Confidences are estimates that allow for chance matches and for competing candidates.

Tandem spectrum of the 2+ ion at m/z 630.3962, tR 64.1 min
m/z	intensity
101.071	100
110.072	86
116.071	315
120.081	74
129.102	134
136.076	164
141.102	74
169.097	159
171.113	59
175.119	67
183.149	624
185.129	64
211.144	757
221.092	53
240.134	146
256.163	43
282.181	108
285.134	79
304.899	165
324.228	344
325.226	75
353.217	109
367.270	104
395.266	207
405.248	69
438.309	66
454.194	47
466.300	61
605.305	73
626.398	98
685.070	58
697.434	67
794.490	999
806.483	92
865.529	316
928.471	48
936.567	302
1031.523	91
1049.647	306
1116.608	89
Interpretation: PLLAAPAPIVAAR
Estimated probability: 99%
Modifications: none
Chemical formula: C59H102N16O14
Monoisotopic mass: 1258.7761 Da
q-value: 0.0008
From protein: Larval cuticle protein A2B (HERILL_LOCUS6310, A0A7R8YT67)
Protein positions: 75-87
Measured neutral mass: 1258.778 Da
Annotation: 794.49 [y8], 211.14 [b2], 183.15 [a2], 324.23 [b3], 865.53 [y9], 1049.65 [y11], 936.57 [y10], 395.27 [b4], 169.10 [internal AP], 240.13 [internal AAP], 353.22 [internal LAAP], 282.18 [internal API], 367.27 [a4], 626.40 [y6], 141.10 [internal AP-28], 697.43 [y7], 175.12 [y1], 438.31 [a5], 185.13 [internal LA], 466.30 [b5], 171.11 [internal VA]

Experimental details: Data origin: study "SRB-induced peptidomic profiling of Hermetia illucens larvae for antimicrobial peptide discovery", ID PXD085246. The analysed material came from Hermetia illucens. Whole larvae collected 24 h after injection were ground in liquid nitrogen and lysed in 8 M urea with protease inhibitor, sonicated and centrifuged; peptides were collected by ultrafiltration and analysed by EASY-nLC 1200 nanoLC-MS/MS on a Q Exactive HF-X. There was no protease digestion in this experiment. Data were collected with HCD fragmentation on Q Exactive HF-X.